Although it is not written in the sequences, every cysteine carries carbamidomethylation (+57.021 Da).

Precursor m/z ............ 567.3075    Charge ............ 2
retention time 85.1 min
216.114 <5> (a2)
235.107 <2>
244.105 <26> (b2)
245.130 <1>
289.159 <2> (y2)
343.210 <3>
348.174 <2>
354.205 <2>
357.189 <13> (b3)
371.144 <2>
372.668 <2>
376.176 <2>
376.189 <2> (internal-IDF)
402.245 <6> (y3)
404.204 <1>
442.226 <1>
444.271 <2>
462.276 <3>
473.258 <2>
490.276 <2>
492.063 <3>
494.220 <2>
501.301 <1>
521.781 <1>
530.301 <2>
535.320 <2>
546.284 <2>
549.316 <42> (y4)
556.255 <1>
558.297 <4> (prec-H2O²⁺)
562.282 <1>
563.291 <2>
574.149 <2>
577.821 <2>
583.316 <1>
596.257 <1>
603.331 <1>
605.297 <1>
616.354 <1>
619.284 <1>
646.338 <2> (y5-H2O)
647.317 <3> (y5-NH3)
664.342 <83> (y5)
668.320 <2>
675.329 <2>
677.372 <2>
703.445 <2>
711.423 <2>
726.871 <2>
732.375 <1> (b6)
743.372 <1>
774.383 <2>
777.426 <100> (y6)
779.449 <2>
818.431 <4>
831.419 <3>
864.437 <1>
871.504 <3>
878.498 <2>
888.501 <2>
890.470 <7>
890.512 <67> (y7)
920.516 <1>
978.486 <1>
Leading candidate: GWLIDFINR
Confidence: firm, 99%
Calculated mass: 1132.6029 Da; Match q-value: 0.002; Stretches of unproven order: G1-W2, N8-R9

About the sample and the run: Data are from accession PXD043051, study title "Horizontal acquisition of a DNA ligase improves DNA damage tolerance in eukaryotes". Taxon: Adineta vaga. Sample details: material: whole animal soluble protein extract. The protein sample was treated with trypsin for digestion. Note that the instrument was timsTOF Pro.